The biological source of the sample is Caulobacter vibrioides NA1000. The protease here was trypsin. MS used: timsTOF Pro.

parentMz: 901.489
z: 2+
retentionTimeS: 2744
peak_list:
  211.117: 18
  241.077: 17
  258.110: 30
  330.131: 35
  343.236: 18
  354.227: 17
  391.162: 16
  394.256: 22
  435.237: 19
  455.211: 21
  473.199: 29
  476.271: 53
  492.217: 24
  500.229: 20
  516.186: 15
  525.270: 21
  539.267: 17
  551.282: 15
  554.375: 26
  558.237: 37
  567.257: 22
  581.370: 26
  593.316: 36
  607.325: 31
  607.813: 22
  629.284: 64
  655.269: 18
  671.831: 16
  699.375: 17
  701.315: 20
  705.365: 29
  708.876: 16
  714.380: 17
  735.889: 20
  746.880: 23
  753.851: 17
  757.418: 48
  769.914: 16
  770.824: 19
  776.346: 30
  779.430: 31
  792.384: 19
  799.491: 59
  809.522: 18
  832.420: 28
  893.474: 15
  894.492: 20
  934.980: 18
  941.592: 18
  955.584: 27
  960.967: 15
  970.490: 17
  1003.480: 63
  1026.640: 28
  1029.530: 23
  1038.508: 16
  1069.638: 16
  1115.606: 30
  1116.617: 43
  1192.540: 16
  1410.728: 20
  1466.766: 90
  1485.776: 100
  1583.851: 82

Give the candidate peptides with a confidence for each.
EEAADLFARPLLTGVLS
Posterior probability: 99%

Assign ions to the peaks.
241.077 is b2-H2O; 258.110 is int. AAD; 330.131 is b3; 476.271 is y5; 516.186 is b5; 607.325 is b11(2+); 629.284 is b6; 705.365 is b13-H2O(2+); 714.380 is b13(2+); 776.346 is b7; 799.491 is y8; 955.584 is y9; 1003.480 is b9; 1026.640 is y10; 1410.728 is b13-NH3; 1466.766 is b14-H2O; 1583.851 is b15

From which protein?
TetR-family transcriptional regulator (CCNA_03296, A0A0H3CCR9), residues 395 to 411.

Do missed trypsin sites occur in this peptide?
Zero.

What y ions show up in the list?
y5, y8, y9 and y10.

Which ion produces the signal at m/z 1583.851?
What appears at m/z 1583.851 is b15, namely the first 15 residues (EEAADLFARPLLTGV), charge 1+.